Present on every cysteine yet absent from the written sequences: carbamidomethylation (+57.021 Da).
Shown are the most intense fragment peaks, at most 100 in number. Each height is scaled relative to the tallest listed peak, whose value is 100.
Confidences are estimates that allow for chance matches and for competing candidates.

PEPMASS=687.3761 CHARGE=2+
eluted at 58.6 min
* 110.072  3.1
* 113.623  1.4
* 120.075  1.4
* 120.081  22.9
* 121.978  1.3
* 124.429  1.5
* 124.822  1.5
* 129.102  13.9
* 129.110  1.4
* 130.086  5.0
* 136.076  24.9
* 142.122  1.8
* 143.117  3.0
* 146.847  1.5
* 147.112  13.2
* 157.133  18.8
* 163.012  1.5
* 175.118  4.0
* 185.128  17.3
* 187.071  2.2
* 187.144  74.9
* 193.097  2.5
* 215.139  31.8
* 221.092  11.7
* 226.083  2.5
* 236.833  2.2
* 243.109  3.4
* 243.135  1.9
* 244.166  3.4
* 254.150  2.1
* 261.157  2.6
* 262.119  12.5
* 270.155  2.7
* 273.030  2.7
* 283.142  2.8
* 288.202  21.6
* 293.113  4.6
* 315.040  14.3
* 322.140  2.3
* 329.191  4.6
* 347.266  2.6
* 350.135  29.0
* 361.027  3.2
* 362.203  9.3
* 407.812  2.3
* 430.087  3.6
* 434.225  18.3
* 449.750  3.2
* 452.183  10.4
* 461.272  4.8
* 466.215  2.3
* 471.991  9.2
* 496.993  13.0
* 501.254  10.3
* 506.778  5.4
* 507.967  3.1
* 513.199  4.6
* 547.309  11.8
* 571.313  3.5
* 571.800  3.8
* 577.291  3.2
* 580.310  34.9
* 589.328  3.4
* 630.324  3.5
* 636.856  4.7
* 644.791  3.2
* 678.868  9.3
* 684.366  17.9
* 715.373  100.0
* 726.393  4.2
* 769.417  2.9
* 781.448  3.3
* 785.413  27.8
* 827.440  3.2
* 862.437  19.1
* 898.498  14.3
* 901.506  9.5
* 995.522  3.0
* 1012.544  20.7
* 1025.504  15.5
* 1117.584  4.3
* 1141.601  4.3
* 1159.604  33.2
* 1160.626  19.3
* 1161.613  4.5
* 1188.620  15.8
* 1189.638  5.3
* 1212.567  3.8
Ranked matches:
#1 TIFNLTHISAEK	99%
Modifications: none
Cleavages seen: 9 of 11
From protein: Genetic suppressor element 1 (GSE1, Q14687)
Order taken from the database: S9-E11
Matched peaks:
  187.144 a2
  580.310 y10^2+
  1159.604 y10
  215.139 b2
  785.413 y7
  120.081 imm F
  1012.544 y9
  434.225 y4
  684.366 y6
  898.498 y8
  129.102 y1-H2O
  147.112 y1
  262.119 FN internal
  547.309 y5
  362.203 b3
  678.868 p-NH3^2+
  506.778 y9^2+
  130.086 y1-NH3
  636.856 y11^2+
  1141.601 y10-H2O
  571.800 y10-NH3^2+
  571.313 b5-H2O
  589.328 b5
  827.440 b7
  449.750 y8^2+
  110.072 imm H
  995.522 y9-NH3

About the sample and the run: The sample was taken from Homo sapiens. Fragmentation by HCD.